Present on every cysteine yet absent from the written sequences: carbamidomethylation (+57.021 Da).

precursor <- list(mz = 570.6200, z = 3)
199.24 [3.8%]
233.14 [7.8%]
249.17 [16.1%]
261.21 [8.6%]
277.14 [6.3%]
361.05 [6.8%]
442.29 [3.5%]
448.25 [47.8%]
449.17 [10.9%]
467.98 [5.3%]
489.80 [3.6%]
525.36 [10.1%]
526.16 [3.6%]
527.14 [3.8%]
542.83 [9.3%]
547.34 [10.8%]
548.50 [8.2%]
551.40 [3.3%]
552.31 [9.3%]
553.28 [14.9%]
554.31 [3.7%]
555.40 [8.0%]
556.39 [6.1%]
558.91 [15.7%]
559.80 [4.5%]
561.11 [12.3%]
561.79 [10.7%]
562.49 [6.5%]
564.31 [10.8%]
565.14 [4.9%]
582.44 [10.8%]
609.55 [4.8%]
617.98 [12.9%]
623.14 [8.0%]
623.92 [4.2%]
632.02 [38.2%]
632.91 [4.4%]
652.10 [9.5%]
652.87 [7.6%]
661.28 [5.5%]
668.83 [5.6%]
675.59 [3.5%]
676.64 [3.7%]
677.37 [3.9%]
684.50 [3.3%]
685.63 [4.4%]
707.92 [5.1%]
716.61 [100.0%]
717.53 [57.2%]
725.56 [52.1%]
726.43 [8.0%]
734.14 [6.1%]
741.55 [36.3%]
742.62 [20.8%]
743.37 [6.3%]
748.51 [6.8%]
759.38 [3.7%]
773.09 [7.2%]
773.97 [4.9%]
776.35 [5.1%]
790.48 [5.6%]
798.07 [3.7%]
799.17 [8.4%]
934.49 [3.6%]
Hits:
#1 LFIRSMGEDNVSWR - very high, 99%
Modified residues: none
Precursor error: +1.5 ppm
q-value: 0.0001
Precursor neutral mass: 1708.838 Da
Ions assigned: a2 (233.14), b2 (261.21), y3 (448.25), y3 M+1 (449.17), b8^2+ (467.98), b9^2+ (525.36), y4 (547.34), b10^2+ (582.44), b11^2+ (632.02), y5 (661.28), y11^2+ (668.83), b12^2+ (675.59), y12-18^2+ (716.61), y12^2+ (725.56), b6 (748.51), y6 (776.35), y13^2+ (799.17), b8 (934.49)

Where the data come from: Sample conditions: run type: standard; material: synthetic tryptic peptide pool. Instrument: Orbitrap Fusion ETD; fragmentation: CID. Fragment m/z values are accurate only to about 0.5. Sample: chemically synthesised peptides.